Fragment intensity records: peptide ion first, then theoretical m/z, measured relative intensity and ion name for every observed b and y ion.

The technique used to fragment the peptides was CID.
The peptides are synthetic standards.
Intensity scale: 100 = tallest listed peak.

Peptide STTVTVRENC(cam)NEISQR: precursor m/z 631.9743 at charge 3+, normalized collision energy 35
- 189.087:2 b2
- 290.135:1 b3
- 303.178:2 y2
- 373.693:1 y6^2
- 389.203:4 b4
- 390.210:13 y3
- 453.709:4 y7^2
- 490.251:3 b5
- 494.757:1 b9^2
- 503.294:13 y4
- 510.730:3 y8^2
- 575.251:7 y9^2
- 589.319:3 b6
- 653.302:14 y10^2
- 696.315:15 b12^2
- 702.836:25 y11^2
- 745.420:6 b7
- 746.379:6 y6
- 753.360:100 y12^2
- 802.894:34 y13^2
- 853.418:75 y14^2
- 874.463:2 b8
- 906.410:2 y7
- 988.506:1 b9

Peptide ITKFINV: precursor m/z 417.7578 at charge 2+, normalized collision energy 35
- 215.139:51 b2
- 232.129:20 y2
- 245.655:1 b4^2
- 343.234:3 b3
- 345.213:7 y3
- 359.218:33 b6^2
- 361.216:3 y6^2
- 490.302:3 b4
- 492.282:5 y4
- 603.386:30 b5
- 620.377:100 y5
- 717.429:24 b6
- 721.424:45 y6

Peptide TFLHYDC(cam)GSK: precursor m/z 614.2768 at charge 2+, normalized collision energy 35
- 234.145:3 y2
- 249.123:23 b2
- 291.166:2 y3
- 362.207:5 b3
- 433.677:71 y7^2
- 451.197:53 y4
- 490.219:100 y8^2
- 499.266:23 b4
- 563.753:18 y9^2
- 566.224:23 y5
- 662.330:11 b5
- 729.287:87 y6
- 777.357:41 b6
- 866.346:79 y7
- 937.387:3 b7
- 979.430:35 y8
- 994.409:3 b8
- 1081.441:6 b9

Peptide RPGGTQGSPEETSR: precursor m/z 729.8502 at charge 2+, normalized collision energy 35
- 254.161:22 b2
- 262.151:7 y2
- 311.183:2 b3
- 327.670:1 b7^2
- 363.199:52 y3
- 368.204:3 b4
- 419.712:2 b9^2
- 431.699:2 y8^2
- 469.252:6 b5
- 484.233:3 b10^2
- 492.241:90 y4
- 548.755:5 b11^2
- 574.763:2 y11^2
- 597.310:11 b6
- 599.278:5 b12^2
- 603.273:2 y12^2
- 621.284:4 y5
- 642.794:10 b13^2
- 651.800:26 y13^2
- 654.332:15 b7
- 718.337:27 y6
- 741.364:48 b8
- 805.369:11 y7
- 838.417:3 b9
- 862.390:16 y8
- 967.459:100 b10
- 990.449:8 y9
- 1091.496:6 y10
- 1096.502:91 b11
- 1148.518:7 y11
- 1197.549:18 b12
- 1205.539:53 y12
- 1284.582:23 b13
- 1302.592:59 y13